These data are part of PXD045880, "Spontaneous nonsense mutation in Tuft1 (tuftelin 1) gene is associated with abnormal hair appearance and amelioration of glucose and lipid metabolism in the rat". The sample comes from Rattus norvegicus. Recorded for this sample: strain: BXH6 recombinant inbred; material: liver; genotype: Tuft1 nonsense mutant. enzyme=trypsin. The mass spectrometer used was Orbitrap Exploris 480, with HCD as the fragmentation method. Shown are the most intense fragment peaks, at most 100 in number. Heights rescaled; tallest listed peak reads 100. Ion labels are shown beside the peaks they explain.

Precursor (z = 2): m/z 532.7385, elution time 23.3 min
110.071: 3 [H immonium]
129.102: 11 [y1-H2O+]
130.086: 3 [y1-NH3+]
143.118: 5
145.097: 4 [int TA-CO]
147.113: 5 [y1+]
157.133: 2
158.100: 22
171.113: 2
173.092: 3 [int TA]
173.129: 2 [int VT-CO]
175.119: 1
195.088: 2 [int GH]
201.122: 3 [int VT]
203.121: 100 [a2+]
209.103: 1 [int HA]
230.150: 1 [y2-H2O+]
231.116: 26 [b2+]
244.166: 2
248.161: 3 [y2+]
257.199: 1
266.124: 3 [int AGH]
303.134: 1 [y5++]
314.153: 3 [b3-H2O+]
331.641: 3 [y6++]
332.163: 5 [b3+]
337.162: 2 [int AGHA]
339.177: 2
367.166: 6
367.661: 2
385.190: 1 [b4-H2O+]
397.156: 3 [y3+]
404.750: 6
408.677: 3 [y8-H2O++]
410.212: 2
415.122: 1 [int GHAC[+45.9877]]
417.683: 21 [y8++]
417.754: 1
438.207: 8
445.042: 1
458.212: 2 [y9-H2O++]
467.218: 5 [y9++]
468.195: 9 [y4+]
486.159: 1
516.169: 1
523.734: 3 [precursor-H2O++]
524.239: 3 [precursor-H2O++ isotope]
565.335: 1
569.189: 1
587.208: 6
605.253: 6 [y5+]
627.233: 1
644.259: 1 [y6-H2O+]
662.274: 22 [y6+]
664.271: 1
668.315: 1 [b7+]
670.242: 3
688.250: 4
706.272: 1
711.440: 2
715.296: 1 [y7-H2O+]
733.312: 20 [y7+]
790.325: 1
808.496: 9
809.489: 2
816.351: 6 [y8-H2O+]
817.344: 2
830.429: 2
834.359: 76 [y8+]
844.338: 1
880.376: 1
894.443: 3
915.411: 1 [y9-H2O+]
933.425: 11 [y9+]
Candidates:
1. MVTAGHAC[+45.9877]TK (very high)
Mods: methylthio (MMTS) blocking on C8 | Molecular formula: C42H73N13O13S3 | Theoretical neutral mass: 1063.4613 Da | Precursor mass error: +1.1 ppm | Protein match: Fructose-bisphosphate aldolase (Aldob, F7FHU2) | Residues: 264-273 | Measured neutral mass: 1063.462 Da | Residues the ladder does not order: none